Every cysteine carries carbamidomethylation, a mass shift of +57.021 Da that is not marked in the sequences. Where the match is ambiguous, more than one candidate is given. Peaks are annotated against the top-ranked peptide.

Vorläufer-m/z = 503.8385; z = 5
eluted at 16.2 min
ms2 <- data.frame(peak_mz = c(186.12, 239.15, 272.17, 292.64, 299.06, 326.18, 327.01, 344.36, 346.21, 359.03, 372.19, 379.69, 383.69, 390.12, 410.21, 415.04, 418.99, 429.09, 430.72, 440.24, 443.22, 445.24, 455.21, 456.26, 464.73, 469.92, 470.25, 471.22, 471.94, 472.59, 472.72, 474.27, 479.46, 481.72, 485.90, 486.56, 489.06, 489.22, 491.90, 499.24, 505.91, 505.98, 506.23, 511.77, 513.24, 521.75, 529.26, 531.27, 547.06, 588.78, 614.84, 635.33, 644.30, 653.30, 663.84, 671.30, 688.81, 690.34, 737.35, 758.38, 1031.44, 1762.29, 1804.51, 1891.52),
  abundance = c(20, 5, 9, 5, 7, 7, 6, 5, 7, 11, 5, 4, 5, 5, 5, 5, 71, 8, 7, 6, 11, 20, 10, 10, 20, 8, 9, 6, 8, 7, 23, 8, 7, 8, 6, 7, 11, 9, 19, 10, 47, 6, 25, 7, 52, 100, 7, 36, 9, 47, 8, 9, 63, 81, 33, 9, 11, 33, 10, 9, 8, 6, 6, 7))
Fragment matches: y3 = 346.21, y4 = 474.27, y6 = 690.34, y8++ = 445.24, y10++ = 531.27, y11++ = 588.78, y12++ = 653.30, y13++ = 688.81, y14++ = 737.35, y14+++ = 491.90, b2 = 186.12, b4 = 372.19, b5 = 443.22, b10++ = 464.73, b11++ = 521.75, y4-H2O = 456.26, y12-H2O++ = 644.30, b3-H2O = 239.15, b11-NH3++ = 513.24
Best hit: GKADAGKEGNNPAEN[Deamidated]GDAKTDQAQK - 99%
Theoretical neutral mass: 2514.1583 Da; Precursor mass error: -0.8 ppm; Cleavages seen: 13 of 24; Protein: Non-histone chromosomal protein HMG-17 (HMGN2, P05204); Position in protein: 58-82; Organism: Homo sapiens; Neutral mass: 2514.156 Da; Residues the ladder does not order: G1-K2, A3-D4, G6-N10, G16-D17, A18-K19, T20-D21, A23-K25

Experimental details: Sample species: Homo sapiens. Recorded for this sample: strain: HCT116; material: cultured cells; health: colorectal cancer; extract: HAMMOC TiO2 phosphopeptide enrichment; method: single-shot label-free LC-MS/MS, Q Exactive; peptide input: 500 µg. Protein cleavage by trypsin. Fragmentation was carried out by HCD.